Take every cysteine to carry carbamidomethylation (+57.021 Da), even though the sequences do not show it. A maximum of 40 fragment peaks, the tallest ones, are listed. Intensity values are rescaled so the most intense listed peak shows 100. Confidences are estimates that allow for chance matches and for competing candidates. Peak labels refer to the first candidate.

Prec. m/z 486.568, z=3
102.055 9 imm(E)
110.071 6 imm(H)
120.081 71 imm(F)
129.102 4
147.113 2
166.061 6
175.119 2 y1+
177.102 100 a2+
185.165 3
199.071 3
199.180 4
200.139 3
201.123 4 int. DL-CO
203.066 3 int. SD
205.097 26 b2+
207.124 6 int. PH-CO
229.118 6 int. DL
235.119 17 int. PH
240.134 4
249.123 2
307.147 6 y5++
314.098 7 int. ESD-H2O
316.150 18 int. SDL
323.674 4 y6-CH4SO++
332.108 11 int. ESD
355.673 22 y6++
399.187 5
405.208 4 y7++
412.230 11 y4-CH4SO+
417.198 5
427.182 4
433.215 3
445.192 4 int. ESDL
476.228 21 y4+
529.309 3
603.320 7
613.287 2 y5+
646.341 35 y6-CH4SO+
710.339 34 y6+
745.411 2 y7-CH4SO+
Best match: GFESDLVPHPM[Oxidation]GR (99%)
Mods: oxidation on M11
Molecular formula: C63H96N18O20S
Calculated monoisotopic mass: 1456.6769 Da
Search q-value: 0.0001
Organism: Coprothermobacter proteolyticus
Residues the ladder does not order: G1-F2, E3-L6, P10-G12

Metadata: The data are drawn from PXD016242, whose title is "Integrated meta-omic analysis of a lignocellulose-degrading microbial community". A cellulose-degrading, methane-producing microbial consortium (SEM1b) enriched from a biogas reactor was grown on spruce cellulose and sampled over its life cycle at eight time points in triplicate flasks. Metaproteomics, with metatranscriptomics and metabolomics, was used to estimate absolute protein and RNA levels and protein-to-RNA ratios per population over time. Experimental condition: organism: SEM1b microbial consortium (Ruminiclostridium thermocellum, Coprothermobacter proteolyticus, Methanothermobacter thermautotrophicus and others); material: cells from culture; medium: spruce cellulose medium; time: 23 h. Proteins were digested with trypsin. Acquired on Q Exactive with HCD.